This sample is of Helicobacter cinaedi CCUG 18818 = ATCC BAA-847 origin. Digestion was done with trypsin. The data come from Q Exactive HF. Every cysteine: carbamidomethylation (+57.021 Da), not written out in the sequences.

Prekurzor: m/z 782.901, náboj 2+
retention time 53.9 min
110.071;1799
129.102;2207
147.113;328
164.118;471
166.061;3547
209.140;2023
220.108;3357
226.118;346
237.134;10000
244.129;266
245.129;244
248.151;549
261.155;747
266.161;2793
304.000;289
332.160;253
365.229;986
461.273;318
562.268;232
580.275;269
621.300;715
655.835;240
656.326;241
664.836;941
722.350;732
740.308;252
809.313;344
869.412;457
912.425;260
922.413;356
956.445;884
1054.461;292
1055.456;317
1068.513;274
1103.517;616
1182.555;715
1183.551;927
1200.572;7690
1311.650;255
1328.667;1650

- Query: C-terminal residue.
  Lysine (K).

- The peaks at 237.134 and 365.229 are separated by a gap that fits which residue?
  The two peaks differ by 128.095; this matches lysine (K), residue mass 128.095.

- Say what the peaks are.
  147.113 y1, 261.155 y2, 461.273 y4, 621.300 y5, 722.350 y6, 869.412 y7, 956.445 y8, 1103.517 y9, 1200.572 y10, 1328.667 y11, 664.836 y11 2+, 237.134 b2, 365.229 b3, 129.102 y1-H2O, 244.129 y2-NH3, 1182.555 y10-H2O, 1183.551 y10-NH3, 1311.650 y11-NH3, 655.835 y11-H2O 2+, 656.326 y11-NH3 2+, 209.140 a2, 245.129 internal PF, 266.161 internal HK, 332.160 internal PFS, 580.275 internal PFSFT, 740.308 internal PFSFTC, 110.071 imm H

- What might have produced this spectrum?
  VHKPFSFTCSLNK (prob. 99%)

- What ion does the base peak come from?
  At m/z 237.134 the ion is b2, which denotes the first 2 residues (VH), charge 1+.

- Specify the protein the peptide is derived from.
  Secreted protein (hcp, A0AAI8MNA1), residues 64 to 76.

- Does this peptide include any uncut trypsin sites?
  None.